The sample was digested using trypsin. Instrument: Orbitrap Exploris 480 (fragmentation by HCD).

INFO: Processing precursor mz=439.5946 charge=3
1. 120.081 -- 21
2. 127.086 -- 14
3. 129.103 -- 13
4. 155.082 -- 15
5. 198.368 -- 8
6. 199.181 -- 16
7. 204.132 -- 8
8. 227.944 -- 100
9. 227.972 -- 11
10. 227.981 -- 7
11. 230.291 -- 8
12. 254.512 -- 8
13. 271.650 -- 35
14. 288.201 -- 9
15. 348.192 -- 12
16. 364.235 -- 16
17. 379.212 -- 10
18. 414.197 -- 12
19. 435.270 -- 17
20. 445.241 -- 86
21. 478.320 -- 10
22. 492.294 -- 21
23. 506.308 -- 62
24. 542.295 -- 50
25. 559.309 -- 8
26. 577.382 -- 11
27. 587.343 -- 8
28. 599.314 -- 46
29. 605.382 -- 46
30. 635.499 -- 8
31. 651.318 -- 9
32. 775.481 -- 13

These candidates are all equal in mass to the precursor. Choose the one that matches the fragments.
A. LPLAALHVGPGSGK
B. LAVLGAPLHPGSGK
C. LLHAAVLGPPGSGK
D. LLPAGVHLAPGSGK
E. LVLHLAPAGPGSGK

C, which is LLHAAVLGPPGSGK.

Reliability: 0.99
Peak annotations: 204.132 (y_2), 348.192 (y_4), 445.241 (y_5), 542.295 (y_6), 271.650 (y_6++), 599.314 (y_7), 364.235 (b_3), 435.270 (b_4), 506.308 (b_5), 605.382 (b_6), 775.481 (b_8), 129.103 (y_1-H2O), 199.181 (a_2), 577.382 (a_6), 127.086 (internal GP-CO), 155.082 (internal GP)